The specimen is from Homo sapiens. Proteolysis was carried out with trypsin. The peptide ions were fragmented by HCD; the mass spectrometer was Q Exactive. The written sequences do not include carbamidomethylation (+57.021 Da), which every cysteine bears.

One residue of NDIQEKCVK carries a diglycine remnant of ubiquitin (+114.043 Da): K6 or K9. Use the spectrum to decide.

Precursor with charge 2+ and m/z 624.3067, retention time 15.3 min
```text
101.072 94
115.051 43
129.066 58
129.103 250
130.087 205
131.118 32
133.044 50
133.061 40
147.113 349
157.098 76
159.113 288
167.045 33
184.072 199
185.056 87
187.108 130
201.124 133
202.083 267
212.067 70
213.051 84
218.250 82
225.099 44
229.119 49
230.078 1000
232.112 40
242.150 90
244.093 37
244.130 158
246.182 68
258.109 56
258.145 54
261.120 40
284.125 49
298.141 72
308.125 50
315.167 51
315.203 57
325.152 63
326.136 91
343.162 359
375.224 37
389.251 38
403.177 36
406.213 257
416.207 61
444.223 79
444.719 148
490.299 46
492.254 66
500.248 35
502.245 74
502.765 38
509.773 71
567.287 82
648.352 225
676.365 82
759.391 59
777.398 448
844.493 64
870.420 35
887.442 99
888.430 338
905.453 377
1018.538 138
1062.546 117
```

Fits K6, not K9: y1 at 147.113, y2 at 246.182 and y3 at 406.213. The site turns out to be K6: NDIQEK[GG]CVK.

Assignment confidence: near certain, 99%
Matched peaks: 147.113 (y1), 246.182 (y2), 406.213 (y3), 648.352 (y4), 777.398 (y5), 905.453 (y6), 1018.538 (y7), 509.773 (y7²⁺), 567.287 (y8²⁺), 230.078 (b2), 343.162 (b3), 129.103 (y1-H2O), 130.087 (y1-NH3), 759.391 (y5-H2O), 887.442 (y6-H2O), 888.430 (y6-NH3), 444.223 (y6-H2O²⁺), 444.719 (y6-NH3²⁺), 212.067 (b2-H2O), 213.051 (b2-NH3), 325.152 (b3-H2O), 326.136 (b3-NH3), 202.083 (a2), 315.167 (a3), 201.124 (internal DI-CO), 229.119 (internal DI), 242.150 (internal IQ), 258.109 (internal QE), 403.177 (internal K[GG]C), 500.248 (internal QEK[GG]), 502.245 (internal K[GG]CV), 101.072 (imm Q), 133.044 (imm C(cam))